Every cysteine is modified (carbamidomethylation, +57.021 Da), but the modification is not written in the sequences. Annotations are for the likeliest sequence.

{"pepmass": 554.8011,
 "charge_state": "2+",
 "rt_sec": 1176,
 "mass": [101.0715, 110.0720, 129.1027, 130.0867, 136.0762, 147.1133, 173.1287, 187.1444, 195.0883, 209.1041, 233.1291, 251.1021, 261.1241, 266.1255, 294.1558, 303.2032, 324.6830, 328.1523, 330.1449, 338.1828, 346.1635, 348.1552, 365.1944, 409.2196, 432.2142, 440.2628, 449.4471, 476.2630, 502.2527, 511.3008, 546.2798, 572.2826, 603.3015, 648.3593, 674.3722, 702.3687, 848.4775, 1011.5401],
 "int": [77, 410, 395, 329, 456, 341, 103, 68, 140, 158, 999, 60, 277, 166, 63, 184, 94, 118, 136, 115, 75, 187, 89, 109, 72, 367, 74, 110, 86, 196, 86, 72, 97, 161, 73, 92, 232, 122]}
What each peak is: 147.1133 (y1+ +K), 303.2032 (y3+ +GV), 440.2628 (y4+ +H), 511.3008 (y5+ +A), 648.3593 (y6+ +H), 324.6830 (y6++), 848.4775 (y8+ +SI), 1011.5401 (y9+ +Y), 261.1241 (b2+ +PY), 348.1552 (b3+ +S), 432.2142 (b8++), 129.1027 (y1-H2O+), 130.0867 (y1-NH3+), 330.1449 (b3-H2O+), 233.1291 (a2+), 195.0883 (internal HG), 209.1041 (internal HA), 251.1021 (internal YS), 266.1255 (internal AHG), 294.1558 (internal HGV), 338.1828 (internal SIH), 346.1635 (internal HAH), 365.1944 (internal AHGV), 409.2196 (internal SIHA), 110.0720 (imm. H), 136.0762 (imm. Y)
Peptide call: PYSIHAHGVK [very strong, 99%]
Modifications: none
Calculated monoisotopic mass: 1107.5825 Da
Precursor error: +4.6 ppm
Backbone bonds with an ion: 9 of 9
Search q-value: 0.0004
Measured neutral mass: 1107.588 Da
Order taken from the database: none

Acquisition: The biological source of the sample is Equus caballus. Recorded for this sample: material: synovial fluid; extract: native (no depletion). The peptides result from digestion with trypsin. Instrument used: Q Exactive.